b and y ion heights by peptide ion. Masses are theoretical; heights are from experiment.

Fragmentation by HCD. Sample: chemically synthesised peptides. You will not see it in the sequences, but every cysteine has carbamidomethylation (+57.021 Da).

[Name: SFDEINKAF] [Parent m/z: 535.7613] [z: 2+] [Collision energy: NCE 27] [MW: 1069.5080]
#mz|Int. (%)|ion
836.415|100|y7
235.108|52|b2
166.086|40|y1
479.261|34|y4
350.135|30|b3
592.345|28|y5
721.388|24|y6
905.436|24|b8
479.177|20|b4
365.218|14|y3
237.123|11|y2
492.245|6|y8^2
834.399|6|b7
592.261|4|b5
706.304|4|b6
417.703|3|b7^2
983.483|1|y8
418.711|1|y7^2
453.222|1|b8^2
240.134|1|y4^2

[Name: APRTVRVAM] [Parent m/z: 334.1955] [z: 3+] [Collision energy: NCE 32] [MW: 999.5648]
#mz|Int. (%)|ion
465.271|100|y8^2
341.211|53|b6^2
150.058|26|y1
390.746|21|b7^2
676.381|15|y6
426.264|13|b8^2
416.745|8|y7^2
169.097|4|b2
221.095|4|y2
476.265|4|y4
575.333|4|y5
525.314|3|b5
780.484|2|b7
325.198|2|b3

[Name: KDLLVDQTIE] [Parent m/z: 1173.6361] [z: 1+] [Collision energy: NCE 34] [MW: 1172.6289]
#mz|Int. (%)|ion
569.366|100|b5
244.129|97|b2
357.213|71|b3
470.297|68|b4
684.393|65|b6
913.499|35|b8
148.060|27|y1
812.451|15|b7

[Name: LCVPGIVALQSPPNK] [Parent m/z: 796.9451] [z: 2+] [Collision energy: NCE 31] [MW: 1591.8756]
#mz|Int. (%)|ion
1220.700|100|y12
274.122|87|b2
455.261|46|y4
610.854|29|y12^2
953.541|23|y9
854.473|20|y8
373.190|18|b3
542.293|18|y5
783.436|10|y7
1123.647|9|y11
660.388|9|y13^2
1319.768|7|y13
670.352|7|y6
358.208|5|y3
1066.625|4|y10
640.349|3|b6
147.113|1|y1

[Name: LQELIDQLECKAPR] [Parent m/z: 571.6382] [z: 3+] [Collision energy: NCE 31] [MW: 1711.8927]
#mz|Int. (%)|ion
736.382|100|y12^2
615.319|48|y10^2
558.777|46|y9^2
242.150|41|b2
671.861|38|y11^2
1116.547|24|y9
760.377|22|y6
371.193|17|b3
272.172|16|y2
501.263|16|y8^2
873.461|15|y7
343.209|14|y3
800.412|14|y13^2
631.334|13|y5
1001.520|9|y8
1229.631|7|y10
471.304|4|y4
484.277|3|b4
316.171|3|y5^2
437.234|3|y7^2
175.119|2|y1
712.388|2|b6
380.692|1|y6^2
597.361|1|b5

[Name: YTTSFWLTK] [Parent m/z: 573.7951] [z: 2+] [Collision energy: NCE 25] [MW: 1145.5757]
#mz|Int. (%)|ion
882.472|100|y7
265.118|40|b2
983.520|28|y8
781.424|24|y6
694.392|19|y5
547.324|13|y4
248.160|10|y2
147.113|6|y1
361.245|6|y3
441.740|5|y7^2
492.263|2|y8^2
453.198|2|b4
1000.477|2|b8
899.430|2|b7
600.266|2|b5
391.216|1|y6^2
786.346|1|b6
366.166|1|b3

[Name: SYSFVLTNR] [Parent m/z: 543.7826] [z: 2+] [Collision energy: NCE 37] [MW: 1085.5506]
#mz|Int. (%)|ion
836.462|100|y7
503.294|81|y4
602.362|70|y5
251.103|48|b2
749.430|36|y6
390.210|33|y3
175.119|22|y1
338.135|17|b3
289.162|9|y2
999.526|1|y8
485.203|1|b4
252.150|1|y4^2
584.271|1|b5
301.685|1|y5^2
697.356|1|b6
375.219|1|y6^2

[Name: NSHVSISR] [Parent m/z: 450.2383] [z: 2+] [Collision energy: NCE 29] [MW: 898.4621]
#mz|Int. (%)|ion
349.701|100|y6^2
561.336|97|y5
462.267|95|y4
393.217|30|y7^2
339.141|27|b3
698.394|27|y6
175.119|11|y1
438.210|7|b4
375.235|7|y3
262.151|6|y2
202.082|4|b2
785.426|4|y7
525.242|2|b5

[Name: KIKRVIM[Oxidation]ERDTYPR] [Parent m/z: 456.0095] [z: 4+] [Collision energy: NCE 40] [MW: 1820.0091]
#mz|Int. (%)|ion
175.119|100|y1
536.283|53|y4
564.979|37|y13^3
272.172|19|y2
527.284|18|y12^3
435.235|14|y3
651.310|11|y5
468.730|6|y7^2
404.209|6|y6^2

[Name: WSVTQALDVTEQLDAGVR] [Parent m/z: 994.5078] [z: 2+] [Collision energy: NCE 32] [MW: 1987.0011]
#mz|Int. (%)|ion
1202.601|100|y11
1315.685|94|y12
988.506|89|y9
1386.722|80|y13
402.246|65|y4
1087.574|55|y10
1615.829|31|y15
274.119|30|b2
175.119|28|y1
758.416|26|y7
887.458|23|y8
517.273|20|y5
630.357|17|y6
1514.781|17|y14
474.235|10|b4
1714.828|7|b16